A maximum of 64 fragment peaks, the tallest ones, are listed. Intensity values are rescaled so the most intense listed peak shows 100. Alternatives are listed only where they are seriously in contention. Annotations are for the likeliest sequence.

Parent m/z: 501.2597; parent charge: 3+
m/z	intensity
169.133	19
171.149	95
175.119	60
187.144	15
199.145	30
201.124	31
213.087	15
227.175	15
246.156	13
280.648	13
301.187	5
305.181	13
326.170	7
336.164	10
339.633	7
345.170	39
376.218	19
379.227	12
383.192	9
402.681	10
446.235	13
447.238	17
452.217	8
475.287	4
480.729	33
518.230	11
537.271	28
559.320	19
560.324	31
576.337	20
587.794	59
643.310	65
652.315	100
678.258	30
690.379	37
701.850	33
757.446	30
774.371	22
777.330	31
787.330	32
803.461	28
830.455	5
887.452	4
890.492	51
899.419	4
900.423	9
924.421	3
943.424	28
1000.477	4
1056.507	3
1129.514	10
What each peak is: 175.119 is y1 +R | 280.648 is y4 2+ +NRD | 345.170 is y5 2+ +E | 402.681 is y6 2+ +D | 452.217 is y7 2+ +V | 480.729 is y8 2+ +G | 537.271 is y9 2+ +L | 587.794 is y10 2+ +T | 652.315 is y11 2+ +E | 701.850 is y12 2+ +V | 199.145 is b2 +VV | 336.164 is y5-H2O 2+ | 787.330 is y6-NH3 | 943.424 is y8-NH3 | 643.310 is y11-H2O 2+ | 171.149 is a2
Call: VVETLGVDENRDR (confidence 99%)
Formula: C61H104N20O24; Monoisotopic mass: 1500.7532 Da; Observed mass: 1500.757 Da; Order not shown by the fragments: N10-D12

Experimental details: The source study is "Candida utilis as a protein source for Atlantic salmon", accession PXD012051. Derived from Salmo salar. The sample: material: blood plasma. Enzyme: trypsin. These spectra were measured on Q Exactive.